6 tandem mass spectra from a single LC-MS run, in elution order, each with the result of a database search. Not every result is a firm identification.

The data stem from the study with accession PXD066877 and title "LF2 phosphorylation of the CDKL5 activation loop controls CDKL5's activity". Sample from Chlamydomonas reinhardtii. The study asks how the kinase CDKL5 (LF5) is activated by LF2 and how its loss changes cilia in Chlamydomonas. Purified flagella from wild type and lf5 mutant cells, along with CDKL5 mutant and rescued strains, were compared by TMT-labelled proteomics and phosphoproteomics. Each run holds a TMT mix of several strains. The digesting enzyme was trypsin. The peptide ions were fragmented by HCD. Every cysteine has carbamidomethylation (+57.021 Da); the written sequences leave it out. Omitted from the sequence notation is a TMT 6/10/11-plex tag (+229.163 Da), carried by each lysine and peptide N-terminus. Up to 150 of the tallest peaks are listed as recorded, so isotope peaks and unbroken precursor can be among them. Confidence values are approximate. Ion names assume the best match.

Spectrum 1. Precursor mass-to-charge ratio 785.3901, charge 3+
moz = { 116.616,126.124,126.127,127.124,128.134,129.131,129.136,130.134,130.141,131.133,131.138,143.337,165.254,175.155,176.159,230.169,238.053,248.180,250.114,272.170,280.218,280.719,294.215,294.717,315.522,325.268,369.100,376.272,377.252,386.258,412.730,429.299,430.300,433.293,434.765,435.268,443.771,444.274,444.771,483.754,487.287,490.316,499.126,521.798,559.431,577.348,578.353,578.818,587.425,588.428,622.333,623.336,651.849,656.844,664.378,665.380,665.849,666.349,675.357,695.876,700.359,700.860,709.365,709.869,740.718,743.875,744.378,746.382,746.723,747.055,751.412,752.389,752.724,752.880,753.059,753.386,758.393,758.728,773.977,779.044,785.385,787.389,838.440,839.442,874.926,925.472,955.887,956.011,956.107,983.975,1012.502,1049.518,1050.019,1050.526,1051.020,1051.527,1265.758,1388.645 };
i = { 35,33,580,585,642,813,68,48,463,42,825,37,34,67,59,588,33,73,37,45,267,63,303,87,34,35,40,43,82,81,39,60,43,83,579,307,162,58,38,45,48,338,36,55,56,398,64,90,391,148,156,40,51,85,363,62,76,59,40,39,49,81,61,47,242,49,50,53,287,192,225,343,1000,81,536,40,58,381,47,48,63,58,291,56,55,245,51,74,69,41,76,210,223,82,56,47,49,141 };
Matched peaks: 752.72 = parent-H3PO4^3+ isotope, 131.14 = tag reporter, 129.13 = tag reporter, 128.13 = tag reporter, 230.17 = tag ion, 127.12 = tag reporter, 126.13 = tag reporter, 434.77 = b4-H2O^2+, 753.06 = parent-H3PO4^3+ 2nd isotope, 130.14 = tag reporter, 577.35 = y4, 587.43 = b1, 664.38 = y5, 752.39 = parent-H3PO4^3+, 490.32 = y3, 435.27 = b4-H2O^2+ isotope, 294.22 = b1^2+, 838.44 = y7, 925.47 = y8, 751.41 = y6, 443.77 = b4^2+, 622.33 = b9-H3PO4^2+, 588.43 = b1 isotope, 578.82 = b8-H3PO4^2+, 294.72 = b1^2+ isotope, 433.29 = y2, 377.25 = b3-H2O^2+, 386.26 = b3^2+, 752.88 = b12-H3PO4^2+, 665.85 = b10-H3PO4^2+, 1012.50 = y9, 129.14 = tag reporter, 578.35 = y4 isotope, 665.38 = y5 isotope, 709.37 = b11-H3PO4^2+, 666.35 = b10-H3PO4^2+ isotope, 444.27 = b4^2+ isotope, 559.43 = a1, 839.44 = y7 isotope, 521.80 = b6-H3PO4^2+, 779.04 = parent-H2O^3+, 487.29 = b5^2+, 130.13 = tag reporter, 709.87 = b11-H3PO4^2+ isotope, 376.27 = y1, 131.13 = tag reporter, 753.39 = b12-H3PO4^2+ isotope, 126.12 = tag reporter
Likeliest peptide: KPSDSS[+79.9663]GGSSSSSSSGGK picked at isotope +1
Estimated probability: 55%
Could also be: KPS[+79.9663]DSSGGSSSSSSSGGK picked at isotope +1 - 40%
The peaks do not settle the modification site.
Species: Chlamydomonas reinhardtii

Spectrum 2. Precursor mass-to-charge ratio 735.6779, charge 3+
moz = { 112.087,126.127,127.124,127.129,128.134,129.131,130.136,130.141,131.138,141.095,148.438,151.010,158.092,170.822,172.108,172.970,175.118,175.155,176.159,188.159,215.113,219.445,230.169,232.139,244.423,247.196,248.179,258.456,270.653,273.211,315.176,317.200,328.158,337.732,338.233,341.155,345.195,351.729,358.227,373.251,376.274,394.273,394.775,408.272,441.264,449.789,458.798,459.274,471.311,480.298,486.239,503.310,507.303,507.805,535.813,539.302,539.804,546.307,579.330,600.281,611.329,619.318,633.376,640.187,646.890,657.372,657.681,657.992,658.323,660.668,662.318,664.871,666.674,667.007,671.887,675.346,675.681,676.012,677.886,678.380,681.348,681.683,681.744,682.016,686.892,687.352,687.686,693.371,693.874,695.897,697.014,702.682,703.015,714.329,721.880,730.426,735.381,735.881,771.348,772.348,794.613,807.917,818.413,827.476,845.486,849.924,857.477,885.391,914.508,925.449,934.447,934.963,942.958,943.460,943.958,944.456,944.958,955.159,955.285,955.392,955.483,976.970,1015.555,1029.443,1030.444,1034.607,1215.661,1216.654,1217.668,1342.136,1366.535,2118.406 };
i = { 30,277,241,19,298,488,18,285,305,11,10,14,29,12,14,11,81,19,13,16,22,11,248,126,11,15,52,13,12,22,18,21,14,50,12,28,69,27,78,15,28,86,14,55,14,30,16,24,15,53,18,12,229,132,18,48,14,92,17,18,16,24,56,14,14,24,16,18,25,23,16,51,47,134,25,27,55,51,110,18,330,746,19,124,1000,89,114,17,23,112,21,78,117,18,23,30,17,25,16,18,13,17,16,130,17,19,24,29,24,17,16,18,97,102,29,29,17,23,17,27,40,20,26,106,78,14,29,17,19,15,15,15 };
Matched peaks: 129.13 = tag reporter, 131.14 = tag reporter, 128.13 = tag reporter, 130.14 = tag reporter, 126.13 = tag reporter, 230.17 = tag ion, 127.12 = tag reporter, 232.14 = y2, 703.02 = parent-H3PO4^3+ isotope, 1029.44 = y15-H3PO4, 175.12 = y1, 1030.44 = y15-H3PO4 isotope, 702.68 = parent-H3PO4^3+, 345.20 = b1, 408.27 = b3^2+, 539.30 = b5^2+, 112.09 = imm R-NH3, 885.39 = y13-H3PO4, 158.09 = y1-NH3, 351.73 = b2^2+, 215.11 = y2-NH3, 317.20 = a1, 127.13 = tag reporter, 130.14 = tag reporter, 315.18 = y3-H3PO4, 600.28 = y8-H3PO4, 772.35 = y11-H3PO4 isotope, 714.33 = y10-H3PO4, 486.24 = y6-H3PO4, 611.33 = b7^2+, 771.35 = y11-H3PO4, 539.80 = b5^2+ isotope
Likeliest peptide: DKLM[+15.9949]DGSGGGGGGGGGGT[+79.9663]GR picked at isotope +1
Estimated probability: 90%
Monoisotopic mass: 2203.0095 Da; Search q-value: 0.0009; Species: Chlamydomonas reinhardtii

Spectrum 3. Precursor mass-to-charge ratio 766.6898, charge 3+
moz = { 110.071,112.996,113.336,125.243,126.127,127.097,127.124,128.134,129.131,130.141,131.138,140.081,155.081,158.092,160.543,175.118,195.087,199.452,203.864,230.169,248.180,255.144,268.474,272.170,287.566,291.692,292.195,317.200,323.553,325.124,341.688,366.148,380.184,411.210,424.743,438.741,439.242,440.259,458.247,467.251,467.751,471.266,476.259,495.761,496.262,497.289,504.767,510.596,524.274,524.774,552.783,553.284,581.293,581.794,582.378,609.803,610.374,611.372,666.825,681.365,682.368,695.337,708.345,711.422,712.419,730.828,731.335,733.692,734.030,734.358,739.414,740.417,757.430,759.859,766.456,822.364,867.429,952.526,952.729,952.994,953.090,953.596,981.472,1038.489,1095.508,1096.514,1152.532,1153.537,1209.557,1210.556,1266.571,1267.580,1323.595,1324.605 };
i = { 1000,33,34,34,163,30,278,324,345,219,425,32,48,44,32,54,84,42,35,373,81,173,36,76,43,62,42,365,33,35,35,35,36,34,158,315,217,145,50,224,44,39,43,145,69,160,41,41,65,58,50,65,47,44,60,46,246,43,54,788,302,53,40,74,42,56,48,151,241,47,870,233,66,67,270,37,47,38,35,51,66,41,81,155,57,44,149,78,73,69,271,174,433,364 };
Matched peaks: 110.07 = imm H, 739.41 = b5-H3PO4, 681.37 = y7, 1323.60 = y17, 131.14 = tag reporter, 230.17 = tag ion, 317.20 = b1, 1324.61 = y17 isotope, 129.13 = tag reporter, 128.13 = tag reporter, 438.74 = b6-H3PO4^2+, 682.37 = y7 isotope, 127.12 = tag reporter, 1266.57 = y16, 610.37 = b4-H3PO4, 734.03 = parent-H3PO4^3+ isotope, 740.42 = b5-H3PO4 isotope, 467.25 = b7-H3PO4^2+, 130.14 = tag reporter, 439.24 = b6-H3PO4^2+ isotope, 1267.58 = y16 isotope, 255.14 = y2-NH3, 126.13 = tag reporter, 497.29 = b3-H3PO4, 1038.49 = y12, 733.69 = parent-H3PO4^3+, 1152.53 = y14, 495.76 = b8-H3PO4^2+, 440.26 = y4, 195.09 = internal-HG, 981.47 = y11, 1153.54 = y14 isotope, 272.17 = y2, 1209.56 = y15, 496.26 = b8-H3PO4^2+ isotope, 1210.56 = y15 isotope, 759.86 = b16-H3PO4^2+, 553.28 = b10-H3PO4^2+ isotope, 524.27 = b9-H3PO4^2+, 524.77 = b9-H3PO4^2+ isotope, 1095.51 = y13, 730.83 = y18^2+, 666.83 = b14-H3PO4^2+, 175.12 = y1, 695.34 = b15-H3PO4^2+, 552.78 = b10-H3PO4^2+, 731.34 = y18^2+ isotope, 155.08 = internal-PG, 867.43 = y9, 581.29 = b11-H3PO4^2+, 609.80 = b12-H3PO4^2+, 581.79 = b11-H3PO4^2+ isotope, 1096.51 = y13 isotope, 467.75 = b7-H3PO4^2+ isotope, 158.09 = y1-NH3, 611.37 = b4-H3PO4 isotope, 708.35 = b4
Likeliest peptide: SPT[+79.9663]LEHGGGGGGGGGEPGSPAPR picked at isotope +1
Estimated probability: 85%
Could also be: S[+79.9663]PTLEHGGGGGGGGGEPGSPAPR picked at isotope +1 - 15%
The peaks do not settle the modification site.
Monoisotopic mass: 2296.0436 Da; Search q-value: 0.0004; Species: Chlamydomonas reinhardtii

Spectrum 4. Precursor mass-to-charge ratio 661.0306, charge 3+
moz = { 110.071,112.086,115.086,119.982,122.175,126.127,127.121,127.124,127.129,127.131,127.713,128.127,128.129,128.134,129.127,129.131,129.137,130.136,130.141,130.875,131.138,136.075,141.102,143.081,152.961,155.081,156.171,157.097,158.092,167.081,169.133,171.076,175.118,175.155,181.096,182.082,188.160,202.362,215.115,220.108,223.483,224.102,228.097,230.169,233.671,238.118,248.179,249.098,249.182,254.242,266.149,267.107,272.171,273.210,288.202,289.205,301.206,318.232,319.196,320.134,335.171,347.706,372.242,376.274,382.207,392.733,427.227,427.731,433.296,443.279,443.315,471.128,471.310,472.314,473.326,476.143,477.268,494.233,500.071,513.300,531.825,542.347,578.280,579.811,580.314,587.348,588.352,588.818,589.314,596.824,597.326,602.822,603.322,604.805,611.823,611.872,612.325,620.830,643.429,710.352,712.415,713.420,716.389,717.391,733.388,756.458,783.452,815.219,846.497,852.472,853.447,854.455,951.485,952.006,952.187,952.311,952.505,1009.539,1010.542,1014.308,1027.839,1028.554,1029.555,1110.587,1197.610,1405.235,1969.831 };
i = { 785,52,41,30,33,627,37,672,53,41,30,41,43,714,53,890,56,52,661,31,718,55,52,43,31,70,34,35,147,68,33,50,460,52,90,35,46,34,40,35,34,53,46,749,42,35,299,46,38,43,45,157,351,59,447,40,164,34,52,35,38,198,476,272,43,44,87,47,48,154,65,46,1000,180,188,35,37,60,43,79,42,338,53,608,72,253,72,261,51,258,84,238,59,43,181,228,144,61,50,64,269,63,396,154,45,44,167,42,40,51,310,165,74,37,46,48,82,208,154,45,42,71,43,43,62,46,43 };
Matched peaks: 471.31 = b3, 129.13 = tag reporter, 110.07 = imm H, 230.17 = tag ion, 131.14 = tag reporter, 128.13 = tag reporter, 127.12 = tag reporter, 130.14 = tag reporter, 126.13 = tag reporter, 372.24 = b2, 175.12 = y1, 288.20 = y2, 716.39 = y6, 853.45 = y7, 712.42 = b6, 587.35 = y5, 1009.54 = y9, 472.31 = b3 isotope, 783.45 = b7, 854.46 = y7 isotope, 301.21 = b1, 267.11 = internal-HE, 717.39 = y6 isotope, 1010.54 = y9 isotope, 158.09 = y1-NH3, 427.23 = y7^2+, 588.35 = y5 isotope, 1028.55 = b10, 443.32 = a3, 713.42 = b6 isotope, 1197.61 = y11, 273.21 = a1, 129.14 = tag reporter, 129.13 = tag reporter, 127.13 = tag reporter, 130.14 = tag reporter, 112.09 = imm R-NH3, 852.47 = b8-H2O, 427.73 = y7^2+ isotope, 249.10 = internal-HE-H2O, 1029.56 = b10 isotope, 1110.59 = y10, 128.13 = tag reporter, 127.13 = tag reporter, 128.13 = tag reporter, 289.21 = y2 isotope, 127.12 = tag reporter, 157.10 = internal-GV
Likeliest peptide: AAVPSGASTGVHEAVELR picked at isotope +1
Estimated probability: 99%
Monoisotopic mass: 1979.0639 Da; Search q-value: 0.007

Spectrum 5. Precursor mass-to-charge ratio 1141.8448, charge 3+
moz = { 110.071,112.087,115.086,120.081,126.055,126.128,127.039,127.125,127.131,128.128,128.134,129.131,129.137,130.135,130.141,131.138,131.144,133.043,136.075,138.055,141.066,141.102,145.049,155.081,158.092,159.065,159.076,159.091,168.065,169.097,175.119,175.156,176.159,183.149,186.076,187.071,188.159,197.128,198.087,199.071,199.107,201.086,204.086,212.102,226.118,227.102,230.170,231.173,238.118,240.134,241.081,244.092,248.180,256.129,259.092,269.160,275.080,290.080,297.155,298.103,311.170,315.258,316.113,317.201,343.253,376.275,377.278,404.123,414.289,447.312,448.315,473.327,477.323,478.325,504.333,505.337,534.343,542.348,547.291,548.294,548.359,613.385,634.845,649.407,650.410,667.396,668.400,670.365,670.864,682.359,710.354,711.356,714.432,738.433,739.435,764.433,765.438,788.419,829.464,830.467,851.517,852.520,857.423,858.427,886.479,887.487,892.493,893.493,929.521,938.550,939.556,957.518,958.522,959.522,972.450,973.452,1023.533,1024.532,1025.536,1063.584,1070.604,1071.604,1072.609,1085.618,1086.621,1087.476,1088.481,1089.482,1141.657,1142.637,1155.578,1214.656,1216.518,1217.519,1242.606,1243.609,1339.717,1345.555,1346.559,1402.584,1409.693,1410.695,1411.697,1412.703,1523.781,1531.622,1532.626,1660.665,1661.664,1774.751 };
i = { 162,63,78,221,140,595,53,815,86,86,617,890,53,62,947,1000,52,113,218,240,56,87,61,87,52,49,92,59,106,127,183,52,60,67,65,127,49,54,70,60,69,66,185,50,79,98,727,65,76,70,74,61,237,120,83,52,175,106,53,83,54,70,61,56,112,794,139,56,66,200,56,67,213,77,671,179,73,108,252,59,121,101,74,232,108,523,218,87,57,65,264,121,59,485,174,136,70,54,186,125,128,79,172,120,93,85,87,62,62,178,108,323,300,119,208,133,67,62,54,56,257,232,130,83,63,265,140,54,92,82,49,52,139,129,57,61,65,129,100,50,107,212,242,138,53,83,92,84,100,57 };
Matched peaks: 131.14 = tag reporter, 130.14 = tag reporter, 129.13 = tag reporter, 127.13 = tag reporter, 376.28 = y1, 230.17 = tag ion, 504.33 = y3, 128.13 = tag reporter, 126.13 = tag reporter, 667.40 = y4, 738.43 = y5, 1087.48 = b7, 710.35 = b4, 547.29 = b3, 120.08 = imm F, 136.08 = imm Y, 668.40 = y4 isotope, 972.45 = b6, 447.31 = y2, 505.34 = y3 isotope, 938.55 = y7, 739.44 = y5 isotope, 857.42 = b5, 1088.48 = b7 isotope, 1216.52 = b8, 377.28 = y1 isotope, 973.45 = b6 isotope, 1345.56 = b9, 1217.52 = b8 isotope, 851.52 = y6, 711.36 = b4 isotope, 858.43 = b5 isotope, 133.04 = imm C(cam), 939.56 = y7 isotope, 1346.56 = b9 isotope, 1661.66 = b12 isotope, 1532.63 = b11 isotope, 128.13 = tag reporter, 127.13 = tag reporter, 1660.67 = b12, 1531.62 = b11, 1085.62 = y8, 298.10 = internal-EEG-H2O, 852.52 = y6 isotope, 231.17 = tag ion isotope, 682.36 = a4, 1086.62 = y8 isotope, 130.14 = tag reporter, 316.11 = internal-EEG, 548.29 = b3 isotope, 448.32 = y2 isotope, 404.12 = internal-NCE, 317.20 = b1, 1089.48 = b7 2nd isotope, 129.14 = tag reporter, 1214.66 = y9, 131.14 = tag reporter, 1402.58 = b10
Likeliest peptide: STEYFDDEEGEELCNCEFSLAYGAK picked at isotope +2
Estimated probability: 95%
Monoisotopic mass: 3420.5056 Da; Species: Chlamydomonas reinhardtii

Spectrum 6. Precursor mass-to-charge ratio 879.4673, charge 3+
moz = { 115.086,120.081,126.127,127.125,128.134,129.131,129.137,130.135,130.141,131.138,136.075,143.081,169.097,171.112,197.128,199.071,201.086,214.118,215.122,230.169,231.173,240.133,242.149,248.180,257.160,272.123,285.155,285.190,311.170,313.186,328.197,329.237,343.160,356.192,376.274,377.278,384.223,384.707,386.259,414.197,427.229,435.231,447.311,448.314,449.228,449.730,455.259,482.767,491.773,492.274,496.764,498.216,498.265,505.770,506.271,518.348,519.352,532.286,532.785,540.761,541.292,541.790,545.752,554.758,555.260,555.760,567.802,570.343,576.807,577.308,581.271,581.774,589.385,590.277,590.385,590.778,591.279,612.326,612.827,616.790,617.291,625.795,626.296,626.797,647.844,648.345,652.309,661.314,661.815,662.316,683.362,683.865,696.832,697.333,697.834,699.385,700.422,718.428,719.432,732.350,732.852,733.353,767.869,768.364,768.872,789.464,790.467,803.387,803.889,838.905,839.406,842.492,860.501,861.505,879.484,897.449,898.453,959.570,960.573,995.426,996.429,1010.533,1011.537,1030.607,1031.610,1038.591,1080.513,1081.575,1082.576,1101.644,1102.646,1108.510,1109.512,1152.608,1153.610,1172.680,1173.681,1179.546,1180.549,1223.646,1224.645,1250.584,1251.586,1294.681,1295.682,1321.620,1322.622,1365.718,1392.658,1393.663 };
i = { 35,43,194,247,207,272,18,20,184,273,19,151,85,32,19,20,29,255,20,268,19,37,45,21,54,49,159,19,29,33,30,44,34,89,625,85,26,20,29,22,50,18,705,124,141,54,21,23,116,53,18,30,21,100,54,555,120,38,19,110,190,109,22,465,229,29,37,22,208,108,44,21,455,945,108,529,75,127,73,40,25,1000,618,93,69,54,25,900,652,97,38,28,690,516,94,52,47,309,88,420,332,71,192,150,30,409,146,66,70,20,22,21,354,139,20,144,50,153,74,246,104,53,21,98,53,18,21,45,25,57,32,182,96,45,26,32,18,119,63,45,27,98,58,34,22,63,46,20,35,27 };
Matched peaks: 447.31 = y2, 376.27 = y1, 518.35 = y3, 589.39 = y4, 789.46 = y6, 860.50 = y7, 718.43 = y5, 131.14 = tag reporter, 129.13 = tag reporter, 230.17 = tag ion, 214.12 = internal-AAA, 127.13 = tag reporter, 995.43 = b7, 128.13 = tag reporter, 126.13 = tag reporter, 130.14 = tag reporter, 1108.51 = b8, 285.16 = internal-AAAA, 959.57 = y8, 790.47 = y6 isotope, 897.45 = b7-H3PO4, 861.51 = y7 isotope, 448.31 = y2 isotope, 519.35 = y3 isotope, 1179.55 = b9, 590.39 = y4 isotope, 996.43 = b7 isotope, 1250.58 = b10, 1030.61 = y9, 1109.51 = b8 isotope, 719.43 = y5 isotope, 377.28 = y1 isotope, 960.57 = y8 isotope, 1180.55 = b9 isotope, 1321.62 = b11, 1251.59 = b10 isotope, 1101.64 = y10, 1031.61 = y9 isotope, 1010.53 = b8-H3PO4, 699.39 = b5, 898.45 = b7-H3PO4 isotope, 272.12 = internal-AAE, 700.42 = y5-H2O, 1322.62 = b11 isotope, 1152.61 = b10-H3PO4, 242.15 = internal-AAV, 1223.65 = b11-H3PO4, 1081.58 = b9-H3PO4, 329.24 = b1, 1392.66 = b12, 343.16 = internal-AAEA, 1294.68 = b12-H3PO4, 313.19 = internal-AAAV, 1102.65 = y10 isotope, 1172.68 = y11, 386.26 = b2, 1224.65 = b11-H3PO4 isotope, 1393.66 = b12 isotope, 1153.61 = b10-H3PO4 isotope, 1082.58 = b9-H3PO4 isotope, 570.34 = b4, 1295.68 = b12-H3PO4 isotope, 1011.54 = b8-H3PO4 isotope, 1080.51 = a8, 842.49 = y7-H2O, 1365.72 = b13-H3PO4, 130.14 = tag reporter, 215.12 = internal-AAA isotope, 231.17 = tag ion isotope, 1173.68 = y11 isotope, 129.14 = tag reporter
Likeliest peptide: VGPSES[+79.9663]EIAAAAAAAAVAAEAAAK picked at isotope +1
Estimated probability: 99%
Monoisotopic mass: 2634.3672 Da; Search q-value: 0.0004; Species: Chlamydomonas reinhardtii